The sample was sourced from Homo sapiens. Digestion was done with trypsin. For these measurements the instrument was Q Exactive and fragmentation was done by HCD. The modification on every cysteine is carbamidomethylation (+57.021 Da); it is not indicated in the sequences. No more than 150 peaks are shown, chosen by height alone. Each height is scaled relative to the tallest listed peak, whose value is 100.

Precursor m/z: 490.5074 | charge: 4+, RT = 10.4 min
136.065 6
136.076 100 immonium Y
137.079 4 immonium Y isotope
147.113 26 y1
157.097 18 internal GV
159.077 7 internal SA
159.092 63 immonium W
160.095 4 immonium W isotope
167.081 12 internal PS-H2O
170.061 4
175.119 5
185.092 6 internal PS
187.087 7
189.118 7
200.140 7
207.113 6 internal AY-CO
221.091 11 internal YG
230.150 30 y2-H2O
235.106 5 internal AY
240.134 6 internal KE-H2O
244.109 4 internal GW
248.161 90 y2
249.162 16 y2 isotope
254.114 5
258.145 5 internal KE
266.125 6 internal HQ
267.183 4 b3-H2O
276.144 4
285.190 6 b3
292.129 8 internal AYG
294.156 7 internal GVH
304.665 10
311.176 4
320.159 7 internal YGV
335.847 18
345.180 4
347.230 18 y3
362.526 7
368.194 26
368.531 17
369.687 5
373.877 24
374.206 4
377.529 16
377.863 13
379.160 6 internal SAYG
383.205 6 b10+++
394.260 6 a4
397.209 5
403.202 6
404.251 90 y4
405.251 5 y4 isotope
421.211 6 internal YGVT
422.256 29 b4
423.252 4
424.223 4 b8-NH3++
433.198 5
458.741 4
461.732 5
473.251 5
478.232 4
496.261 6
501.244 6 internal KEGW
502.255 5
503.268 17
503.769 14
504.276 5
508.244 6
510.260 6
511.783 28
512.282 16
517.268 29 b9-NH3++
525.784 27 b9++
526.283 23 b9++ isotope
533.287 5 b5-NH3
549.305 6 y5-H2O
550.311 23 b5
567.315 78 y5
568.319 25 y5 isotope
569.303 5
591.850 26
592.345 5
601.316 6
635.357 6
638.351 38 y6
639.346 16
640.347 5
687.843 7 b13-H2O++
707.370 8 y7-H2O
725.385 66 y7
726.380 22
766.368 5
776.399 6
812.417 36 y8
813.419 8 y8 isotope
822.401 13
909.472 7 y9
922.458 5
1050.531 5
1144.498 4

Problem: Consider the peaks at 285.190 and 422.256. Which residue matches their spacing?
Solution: Observed 137.066, residue mass 137.059, matched to histidine (H).

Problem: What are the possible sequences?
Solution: KGVHQKEGWPSSAYGVTK, probability 99%

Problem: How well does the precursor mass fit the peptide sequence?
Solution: theoretical_mz=490.5075; error=-0.3 ppm.

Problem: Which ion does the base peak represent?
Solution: m/z 136.076 represents immonium Y, namely the immonium ion of tyrosine.